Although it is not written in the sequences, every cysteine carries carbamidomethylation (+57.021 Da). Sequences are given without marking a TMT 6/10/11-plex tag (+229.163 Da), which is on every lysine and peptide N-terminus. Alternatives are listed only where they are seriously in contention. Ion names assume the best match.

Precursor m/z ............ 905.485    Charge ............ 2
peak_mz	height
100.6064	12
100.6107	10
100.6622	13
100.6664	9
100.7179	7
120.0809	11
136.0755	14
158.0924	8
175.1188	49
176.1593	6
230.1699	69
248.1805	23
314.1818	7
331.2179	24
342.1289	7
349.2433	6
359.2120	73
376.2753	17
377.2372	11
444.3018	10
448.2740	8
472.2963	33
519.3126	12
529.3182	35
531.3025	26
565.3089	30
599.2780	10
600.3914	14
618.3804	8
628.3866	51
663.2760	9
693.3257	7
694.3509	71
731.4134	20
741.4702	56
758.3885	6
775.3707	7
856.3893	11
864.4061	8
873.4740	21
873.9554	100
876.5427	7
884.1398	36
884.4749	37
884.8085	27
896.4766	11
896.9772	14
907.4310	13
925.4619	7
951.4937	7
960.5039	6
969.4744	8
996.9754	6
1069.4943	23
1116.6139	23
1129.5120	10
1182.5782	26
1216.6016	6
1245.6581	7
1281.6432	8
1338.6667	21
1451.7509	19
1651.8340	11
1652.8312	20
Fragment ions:
  120.0809 immonium F
  136.0755 immonium Y
  158.0924 y1-NH3
  175.1188 y1
  230.1699 tag ion
  314.1818 y3-NH3
  331.2179 a1
  342.1289 internal-PDE
  359.2120 b1
  444.3018 a2
  472.2963 b2
  529.3182 b3
  565.3089 y5
  600.3914 a4
  628.3866 b4
  694.3509 y6
  741.4702 b5
  896.4766 prec-H2O(2+)
  896.9772 prec-NH3(2+)
  1069.4943 y9
  1116.6139 b8
  1182.5782 y10
  1245.6581 b9
  1281.6432 y11
  1338.6667 y12
  1451.7509 y13
Hits:
- ELGVLYPDESFGVR: 99%
PTMs: only the fixed ones | Elemental formula: C80[13C]4H129N18[15N]O25 | Calculated mass: 1808.9512 Da | Share of listed intensity explained: 56% | Backbone bonds with an ion: 8 of 13
Looks chimeric with: FAAVGM[Oxidation]VDEDLGWR (2+, m/z 905.96): b2 448.2740, b3 519.3126, y4 531.3025, b4 618.3804, y6 775.3707

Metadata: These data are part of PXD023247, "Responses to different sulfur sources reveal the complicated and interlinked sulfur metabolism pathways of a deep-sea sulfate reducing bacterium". Sample from Oceanidesulfovibrio marinus. Sample details: run type: fraction series; strain: CS1; material: cells. The sample was digested using trypsin. The fragmentation method was HCD, and the measurements were made on Q Exactive Plus.